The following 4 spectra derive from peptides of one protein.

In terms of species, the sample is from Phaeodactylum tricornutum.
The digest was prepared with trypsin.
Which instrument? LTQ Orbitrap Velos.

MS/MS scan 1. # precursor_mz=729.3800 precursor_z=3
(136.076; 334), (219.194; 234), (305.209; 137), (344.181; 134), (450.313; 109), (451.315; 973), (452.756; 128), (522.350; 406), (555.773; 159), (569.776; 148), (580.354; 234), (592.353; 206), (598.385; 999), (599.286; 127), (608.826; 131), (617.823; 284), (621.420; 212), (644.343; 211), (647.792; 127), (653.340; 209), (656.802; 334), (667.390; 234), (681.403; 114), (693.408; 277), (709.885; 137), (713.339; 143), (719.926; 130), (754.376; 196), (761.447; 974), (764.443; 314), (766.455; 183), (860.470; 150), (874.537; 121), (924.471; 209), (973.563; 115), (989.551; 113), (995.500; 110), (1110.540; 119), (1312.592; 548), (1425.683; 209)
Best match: [+304.2054]-SSLTAC[+57.0215]ADSDLYFK[+304.2054]
Certainty: 99%
Also possible: none
What each peak is: 451.315 -> y_1, 598.385 -> y_2, 761.447 -> y_3, 874.537 -> y_4, 989.551 -> y_5, 592.353 -> b_3, 693.408 -> b_4, 764.443 -> b_5, 924.471 -> b_6, 995.500 -> b_7, 1110.540 -> b_8, 1312.592 -> b_10, 1425.683 -> b_11, 136.076 -> Y immonium, 305.209 -> cleaved tag

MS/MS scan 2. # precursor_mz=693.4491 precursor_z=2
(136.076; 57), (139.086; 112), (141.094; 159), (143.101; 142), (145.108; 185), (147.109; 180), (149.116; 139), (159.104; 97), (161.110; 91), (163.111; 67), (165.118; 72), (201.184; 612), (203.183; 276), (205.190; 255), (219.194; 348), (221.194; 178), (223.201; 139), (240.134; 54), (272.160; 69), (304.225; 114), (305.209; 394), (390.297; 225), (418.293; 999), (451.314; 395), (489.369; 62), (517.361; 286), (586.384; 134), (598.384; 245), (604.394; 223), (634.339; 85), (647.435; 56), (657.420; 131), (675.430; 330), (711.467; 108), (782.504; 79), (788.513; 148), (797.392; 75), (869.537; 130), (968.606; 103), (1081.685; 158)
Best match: [+304.2054]-IVSALFK[+304.2054]
Certainty: 99%
Also possible: none
What each peak is: 451.314 -> y_1, 598.384 -> y_2, 711.467 -> y_3, 782.504 -> y_4, 869.537 -> y_5, 968.606 -> y_6, 418.293 -> b_1, 517.361 -> b_2, 604.394 -> b_3, 675.430 -> b_4, 788.513 -> b_5, 586.384 -> b_3-H2O, 657.420 -> b_4-H2O, 390.297 -> a_1, 489.369 -> a_2, 647.435 -> a_4, 272.160 -> internal-SAL, 305.209 -> cleaved tag

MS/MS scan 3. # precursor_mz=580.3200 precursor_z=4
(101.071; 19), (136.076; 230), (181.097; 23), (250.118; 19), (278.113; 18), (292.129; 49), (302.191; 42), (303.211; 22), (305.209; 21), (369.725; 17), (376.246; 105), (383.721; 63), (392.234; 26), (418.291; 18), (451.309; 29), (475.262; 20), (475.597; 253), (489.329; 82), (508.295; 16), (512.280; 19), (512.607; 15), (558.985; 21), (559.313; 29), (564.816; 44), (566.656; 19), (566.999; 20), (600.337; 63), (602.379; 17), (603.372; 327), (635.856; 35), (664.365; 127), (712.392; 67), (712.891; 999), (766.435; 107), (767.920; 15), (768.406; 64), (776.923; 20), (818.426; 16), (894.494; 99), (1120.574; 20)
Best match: [+304.2054]-AINYQPGAASTEFGRK[+304.2054]
Certainty: 99%
Also possible: none
What each peak is: 564.816 -> y_7²⁺, 600.337 -> y_8²⁺, 635.856 -> y_9²⁺, 664.365 -> y_10²⁺, 712.891 -> y_11²⁺, 475.597 -> y_11³⁺, 776.923 -> y_12²⁺, 376.246 -> b_1, 489.329 -> b_2, 603.372 -> b_3, 766.435 -> b_4, 894.494 -> b_5, 767.920 -> y_12-H2O²⁺, 768.406 -> y_12-NH3²⁺, 250.118 -> internal-NY-CO, 278.113 -> internal-NY, 292.129 -> internal-YQ, 101.071 -> Q immonium, 136.076 -> Y immonium, 305.209 -> cleaved tag

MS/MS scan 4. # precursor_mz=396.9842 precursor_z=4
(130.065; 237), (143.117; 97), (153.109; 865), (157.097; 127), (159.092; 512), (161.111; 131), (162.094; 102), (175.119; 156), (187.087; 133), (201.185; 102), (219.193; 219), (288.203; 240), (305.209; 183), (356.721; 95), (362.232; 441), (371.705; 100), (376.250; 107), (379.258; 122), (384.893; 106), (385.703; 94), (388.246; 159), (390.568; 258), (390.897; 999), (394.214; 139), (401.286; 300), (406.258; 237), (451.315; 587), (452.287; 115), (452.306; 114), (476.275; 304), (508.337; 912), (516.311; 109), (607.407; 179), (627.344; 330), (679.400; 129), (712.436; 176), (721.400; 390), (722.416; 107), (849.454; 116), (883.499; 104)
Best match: [+304.2054]-TISDWAVGK[+304.2054]
Certainty: 99%
Also possible: none
What each peak is: 451.315 -> y_1, 508.337 -> y_2, 607.407 -> y_3, 406.258 -> b_1, 721.400 -> b_4, 159.092 -> W immonium, 305.209 -> cleaved tag

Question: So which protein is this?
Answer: Uncharacterized protein (PHATRDRAFT_37959, B7G4J1).

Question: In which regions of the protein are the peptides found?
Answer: AINYQPGAASTEFGRK (41-56), IVSALFK (137-143), TISDWAVGK (158-166), SSLTACADSDLYFK (237-250).

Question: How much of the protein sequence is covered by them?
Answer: 46 of 311 residues (15%).